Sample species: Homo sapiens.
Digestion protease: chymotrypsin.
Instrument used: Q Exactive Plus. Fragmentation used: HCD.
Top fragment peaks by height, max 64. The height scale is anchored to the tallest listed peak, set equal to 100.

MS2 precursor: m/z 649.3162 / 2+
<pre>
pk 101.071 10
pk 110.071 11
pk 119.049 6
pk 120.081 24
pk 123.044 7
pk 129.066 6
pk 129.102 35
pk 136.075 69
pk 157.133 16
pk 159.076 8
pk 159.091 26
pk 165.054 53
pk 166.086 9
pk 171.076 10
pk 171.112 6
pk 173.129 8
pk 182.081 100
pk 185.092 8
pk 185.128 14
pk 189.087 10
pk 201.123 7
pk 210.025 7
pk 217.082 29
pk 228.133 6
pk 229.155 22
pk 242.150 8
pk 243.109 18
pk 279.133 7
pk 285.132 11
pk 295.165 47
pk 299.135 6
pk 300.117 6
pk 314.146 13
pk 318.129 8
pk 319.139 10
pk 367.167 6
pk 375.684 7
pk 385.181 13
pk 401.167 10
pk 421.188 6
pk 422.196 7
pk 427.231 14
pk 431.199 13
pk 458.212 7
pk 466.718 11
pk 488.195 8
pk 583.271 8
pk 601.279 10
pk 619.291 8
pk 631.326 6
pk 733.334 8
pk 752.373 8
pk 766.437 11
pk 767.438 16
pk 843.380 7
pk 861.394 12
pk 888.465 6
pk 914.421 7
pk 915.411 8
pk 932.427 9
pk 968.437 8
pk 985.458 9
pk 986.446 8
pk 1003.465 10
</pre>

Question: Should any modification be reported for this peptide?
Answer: Negative.

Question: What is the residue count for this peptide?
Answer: It has 12 residues.

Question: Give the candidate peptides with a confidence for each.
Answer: TDTTSLNQAALY (99%)

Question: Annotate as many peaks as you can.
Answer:
* 101.071 = imm(Q)
* 136.075 = imm(Y)
* 157.133 = int AL-CO
* 173.129 = int SL-CO
* 182.081 = y1
* 185.128 = int AL
* 189.087 = a2
* 201.123 = int SL
* 217.082 = b2
* 228.133 = int LN
* 243.109 = int NQ
* 295.165 = y2
* 300.117 = b3-H2O
* 314.146 = int NQA
* 318.129 = b3
* 385.181 = int NQAA
* 401.167 = b4-H2O
* 427.231 = int LNQA
* 488.195 = b5-H2O
* 601.279 = b6-H2O
* 619.291 = b6
* 733.334 = b7
* 843.380 = b8-H2O
* 861.394 = b8
* 914.421 = b9-H2O
* 915.411 = b9-NH3
* 932.427 = b9
* 985.458 = b10-H2O
* 986.446 = b10-NH3
* 1003.465 = b10